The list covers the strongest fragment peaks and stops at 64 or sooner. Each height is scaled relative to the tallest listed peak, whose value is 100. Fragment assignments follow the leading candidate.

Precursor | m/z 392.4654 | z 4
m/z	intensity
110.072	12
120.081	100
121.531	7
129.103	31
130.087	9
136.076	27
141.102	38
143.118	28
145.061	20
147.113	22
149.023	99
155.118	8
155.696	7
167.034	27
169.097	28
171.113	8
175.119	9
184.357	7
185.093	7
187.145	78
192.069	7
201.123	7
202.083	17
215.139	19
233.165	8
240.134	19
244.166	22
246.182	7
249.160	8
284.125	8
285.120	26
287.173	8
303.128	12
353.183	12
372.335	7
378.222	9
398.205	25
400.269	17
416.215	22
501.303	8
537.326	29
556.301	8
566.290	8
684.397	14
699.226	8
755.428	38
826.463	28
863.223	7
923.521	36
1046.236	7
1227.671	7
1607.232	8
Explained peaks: 147.113 is y1 +K, 244.166 is y2 +P, 400.269 is y3 +R, 537.326 is y4 +H, 684.397 is y5 +F, 755.428 is y6 +A, 378.222 is y6++, 826.463 is y7 +A, 923.521 is y8 +P, 215.139 is b2 +TL, 416.215 is b5 +SGG, 129.103 is y1-H2O, 130.087 is y1-NH3, 398.205 is b5-H2O, 187.145 is a2, 141.102 is internal-PA-CO, 143.118 is internal-GI-CO, 145.061 is internal-SG, 169.097 is internal-PA, 171.113 is internal-GI, 201.123 is internal-LS, 202.083 is internal-SGG, 240.134 is internal-PAA, 284.125 is internal-DPA, 110.072 is imm(H), 120.081 is imm(F)
Best candidate: TLSGGIDPAAFHRPK
Chance of being right: 99%
Mods: none
Formula: C70H111N21O20
Bonds covered: 10 of 14
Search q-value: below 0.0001
Organism: Bacillus subtilis
Observed mass: 1565.832 Da
Residues the ladder does not order: T1-L2, S3-G5, I6-D7

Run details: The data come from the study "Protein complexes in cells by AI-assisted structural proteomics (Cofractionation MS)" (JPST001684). The sample was prepared from Bacillus subtilis subsp. subtilis str. 168. Digest: trypsin. The instrument was Q Exactive.